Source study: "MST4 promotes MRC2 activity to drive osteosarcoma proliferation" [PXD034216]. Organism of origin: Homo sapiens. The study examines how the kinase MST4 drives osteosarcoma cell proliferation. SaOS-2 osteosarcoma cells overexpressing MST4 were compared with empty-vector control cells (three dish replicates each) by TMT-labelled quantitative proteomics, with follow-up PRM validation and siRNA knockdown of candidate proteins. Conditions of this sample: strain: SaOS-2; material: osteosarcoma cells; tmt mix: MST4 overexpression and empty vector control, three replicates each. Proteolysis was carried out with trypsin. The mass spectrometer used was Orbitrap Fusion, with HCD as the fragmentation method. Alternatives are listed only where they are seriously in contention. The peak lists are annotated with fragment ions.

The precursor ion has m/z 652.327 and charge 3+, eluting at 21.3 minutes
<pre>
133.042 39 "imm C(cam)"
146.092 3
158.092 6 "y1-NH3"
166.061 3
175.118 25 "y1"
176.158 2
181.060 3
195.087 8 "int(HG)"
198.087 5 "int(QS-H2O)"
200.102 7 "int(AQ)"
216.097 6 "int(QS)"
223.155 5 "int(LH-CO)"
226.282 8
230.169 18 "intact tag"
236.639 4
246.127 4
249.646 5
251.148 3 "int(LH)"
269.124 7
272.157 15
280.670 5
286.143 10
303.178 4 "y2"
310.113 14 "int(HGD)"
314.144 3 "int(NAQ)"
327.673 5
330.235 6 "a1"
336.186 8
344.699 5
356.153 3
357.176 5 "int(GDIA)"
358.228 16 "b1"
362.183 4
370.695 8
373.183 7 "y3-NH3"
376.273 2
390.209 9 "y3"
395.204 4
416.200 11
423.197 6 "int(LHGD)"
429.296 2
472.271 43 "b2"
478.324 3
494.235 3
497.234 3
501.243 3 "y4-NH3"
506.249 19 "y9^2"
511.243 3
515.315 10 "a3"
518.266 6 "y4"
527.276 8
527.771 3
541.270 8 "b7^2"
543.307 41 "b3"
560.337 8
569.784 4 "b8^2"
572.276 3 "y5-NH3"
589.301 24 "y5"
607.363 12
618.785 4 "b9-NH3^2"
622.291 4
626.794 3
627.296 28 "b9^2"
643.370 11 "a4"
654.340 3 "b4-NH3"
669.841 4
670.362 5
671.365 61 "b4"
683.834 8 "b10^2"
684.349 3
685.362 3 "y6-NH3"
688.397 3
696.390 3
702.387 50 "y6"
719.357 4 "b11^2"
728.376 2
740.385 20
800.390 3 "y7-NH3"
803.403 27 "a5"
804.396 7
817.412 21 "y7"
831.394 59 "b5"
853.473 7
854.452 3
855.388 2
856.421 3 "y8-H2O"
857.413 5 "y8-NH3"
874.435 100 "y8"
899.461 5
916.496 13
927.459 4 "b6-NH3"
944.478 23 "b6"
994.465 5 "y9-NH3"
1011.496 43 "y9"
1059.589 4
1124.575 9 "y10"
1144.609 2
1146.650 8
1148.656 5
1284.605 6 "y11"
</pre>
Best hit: [TMT6plex]-QNAQC[Carbamidomethyl]LHGDIAQSQR, probability 0.99
Mods: a TMT 6/10/11-plex tag on the N-terminus and carbamidomethylation on C5
Elemental formula: C76[13C]4H132N27[15N]O27S
Monoisotopic mass: 1953.9642 Da
Backbone bonds with an ion: 14 of 14
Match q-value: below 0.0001
Stretches of unproven order: none